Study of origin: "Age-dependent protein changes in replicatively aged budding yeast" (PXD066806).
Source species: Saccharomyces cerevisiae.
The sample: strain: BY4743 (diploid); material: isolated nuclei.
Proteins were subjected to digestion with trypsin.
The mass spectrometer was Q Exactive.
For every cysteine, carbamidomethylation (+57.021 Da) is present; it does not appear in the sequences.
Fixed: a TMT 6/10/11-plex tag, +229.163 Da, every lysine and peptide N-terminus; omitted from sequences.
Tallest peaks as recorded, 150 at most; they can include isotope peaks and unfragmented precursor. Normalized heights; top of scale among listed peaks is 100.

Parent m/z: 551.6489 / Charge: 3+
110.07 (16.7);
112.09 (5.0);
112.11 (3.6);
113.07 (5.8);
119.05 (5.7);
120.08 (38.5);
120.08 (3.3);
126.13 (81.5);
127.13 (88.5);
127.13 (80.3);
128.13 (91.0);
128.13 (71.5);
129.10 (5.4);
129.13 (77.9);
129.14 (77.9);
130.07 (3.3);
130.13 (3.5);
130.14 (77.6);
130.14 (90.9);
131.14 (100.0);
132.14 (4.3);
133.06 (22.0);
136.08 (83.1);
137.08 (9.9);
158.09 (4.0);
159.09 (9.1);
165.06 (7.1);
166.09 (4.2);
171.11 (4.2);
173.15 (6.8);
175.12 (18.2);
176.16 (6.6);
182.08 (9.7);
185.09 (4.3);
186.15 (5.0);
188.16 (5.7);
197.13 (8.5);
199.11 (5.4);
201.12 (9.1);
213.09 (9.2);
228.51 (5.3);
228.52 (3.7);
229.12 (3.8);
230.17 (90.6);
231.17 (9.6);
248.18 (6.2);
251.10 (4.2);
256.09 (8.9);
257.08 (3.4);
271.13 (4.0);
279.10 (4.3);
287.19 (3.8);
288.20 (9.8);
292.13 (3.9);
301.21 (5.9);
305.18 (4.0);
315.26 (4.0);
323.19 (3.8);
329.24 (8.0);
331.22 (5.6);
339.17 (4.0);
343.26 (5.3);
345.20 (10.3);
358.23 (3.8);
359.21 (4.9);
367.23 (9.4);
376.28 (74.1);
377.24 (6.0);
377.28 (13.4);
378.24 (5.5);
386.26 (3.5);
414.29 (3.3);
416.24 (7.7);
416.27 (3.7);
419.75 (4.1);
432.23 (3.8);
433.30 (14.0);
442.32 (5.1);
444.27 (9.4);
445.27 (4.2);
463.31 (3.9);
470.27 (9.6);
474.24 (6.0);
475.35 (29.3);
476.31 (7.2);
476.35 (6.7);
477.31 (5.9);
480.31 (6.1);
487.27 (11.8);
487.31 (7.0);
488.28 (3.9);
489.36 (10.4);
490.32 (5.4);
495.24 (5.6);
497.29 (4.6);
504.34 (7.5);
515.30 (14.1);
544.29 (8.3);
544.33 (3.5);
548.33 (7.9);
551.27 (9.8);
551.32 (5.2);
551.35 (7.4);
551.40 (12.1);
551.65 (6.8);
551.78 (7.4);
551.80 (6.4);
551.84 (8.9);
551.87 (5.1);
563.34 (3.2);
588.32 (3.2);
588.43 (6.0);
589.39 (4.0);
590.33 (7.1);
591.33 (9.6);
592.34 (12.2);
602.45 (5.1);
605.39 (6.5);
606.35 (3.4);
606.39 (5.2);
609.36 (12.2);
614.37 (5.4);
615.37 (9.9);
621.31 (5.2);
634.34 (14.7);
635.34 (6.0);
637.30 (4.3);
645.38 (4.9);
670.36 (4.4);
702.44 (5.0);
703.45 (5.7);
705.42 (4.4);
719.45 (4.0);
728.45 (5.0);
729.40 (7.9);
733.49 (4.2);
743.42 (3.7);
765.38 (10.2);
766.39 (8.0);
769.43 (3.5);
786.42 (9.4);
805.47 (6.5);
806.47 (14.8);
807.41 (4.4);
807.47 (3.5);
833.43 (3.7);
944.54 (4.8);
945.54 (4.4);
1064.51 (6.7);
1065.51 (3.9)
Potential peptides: {"HIELQTGPDGK": "very strong, 99%"}
Mods: only the fixed ones | Molecular formula: C67[13C]8H123N17[15N]2O22 | Calculated monoisotopic mass: 1651.9299 Da | Mass error: -3.0 ppm | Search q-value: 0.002 | Precursor neutral mass: 1651.925 Da
Matched peaks:
imm. H 110.07
tag reporter 126.13
tag reporter 127.13
tag reporter 127.13
tag reporter 128.13
tag reporter 128.13
tag reporter 129.13
tag reporter 129.14
tag reporter 130.13
tag reporter 130.14
tag reporter 130.14
tag reporter 131.14
tag reporter isotope 132.14
intact tag 230.17
intact tag isotope 231.17
b3 2+ 305.18
y4 2+ 323.19
b1 367.23
y1 376.28
y1 isotope 377.28
y2-NH3 416.27
y2 433.30
b2 480.31
y3 548.33
prec 3+ 551.65
b3 609.36
y4 645.38
y6-NH3 786.42